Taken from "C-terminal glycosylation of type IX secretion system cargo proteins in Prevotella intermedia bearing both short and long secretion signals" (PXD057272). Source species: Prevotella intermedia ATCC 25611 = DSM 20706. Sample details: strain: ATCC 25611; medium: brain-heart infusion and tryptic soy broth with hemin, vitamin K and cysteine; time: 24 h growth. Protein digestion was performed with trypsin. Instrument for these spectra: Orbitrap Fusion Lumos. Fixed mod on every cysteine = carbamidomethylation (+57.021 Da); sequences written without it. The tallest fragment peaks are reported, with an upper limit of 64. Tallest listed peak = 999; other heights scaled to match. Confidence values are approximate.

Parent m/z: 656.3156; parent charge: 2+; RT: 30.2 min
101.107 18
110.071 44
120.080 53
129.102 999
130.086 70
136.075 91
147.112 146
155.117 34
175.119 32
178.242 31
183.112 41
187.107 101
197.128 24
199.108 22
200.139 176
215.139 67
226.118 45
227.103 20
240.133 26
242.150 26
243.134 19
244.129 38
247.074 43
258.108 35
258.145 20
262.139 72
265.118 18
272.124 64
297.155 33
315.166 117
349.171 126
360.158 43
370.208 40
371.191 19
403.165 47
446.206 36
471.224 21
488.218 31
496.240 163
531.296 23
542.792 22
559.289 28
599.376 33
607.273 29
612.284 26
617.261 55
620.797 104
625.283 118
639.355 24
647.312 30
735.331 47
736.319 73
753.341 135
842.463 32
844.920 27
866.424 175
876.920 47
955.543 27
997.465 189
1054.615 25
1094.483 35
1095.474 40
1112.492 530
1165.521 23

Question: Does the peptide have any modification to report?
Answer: No, none to report.

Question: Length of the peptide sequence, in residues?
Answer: 11 amino acid residues.

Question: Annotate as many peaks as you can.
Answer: 101.107 -> immonium K; 120.080 -> immonium F; 129.102 -> y1-H2O; 130.086 -> y1-NH3; 147.112 -> y1; 183.112 -> b2-NH3; 200.139 -> b2; 242.150 -> int LQ; 244.129 -> y2-H2O; 247.074 -> int DM; 258.108 -> int QE; 262.139 -> y2; 297.155 -> b3-H2O; 315.166 -> b3; 349.171 -> y3; 360.158 -> int DML; 371.191 -> int LQE; 446.206 -> b4; 488.218 -> int DMLQ; 496.240 -> y4; 531.296 -> a5; 559.289 -> b5; 607.273 -> y5-H2O; 612.284 -> y10-NH3++; 620.797 -> y10++; 625.283 -> y5; 647.312 -> prec-H2O++; 735.331 -> y6-H2O; 736.319 -> y6-NH3; 753.341 -> y6; 866.424 -> y7; 997.465 -> y8; 1094.483 -> y9-H2O; 1095.474 -> y9-NH3; 1112.492 -> y9; 1165.521 -> b10

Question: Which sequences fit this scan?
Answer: AKDMLQEFSDK
Match confidence: confident, 99%
Likely interfering peptide: KEVINEPELIK/2 at m/z 656.38, with 258.145 -> b2; 599.376 -> y5; 842.463 -> y7; 955.543 -> y8; 1054.615 -> y9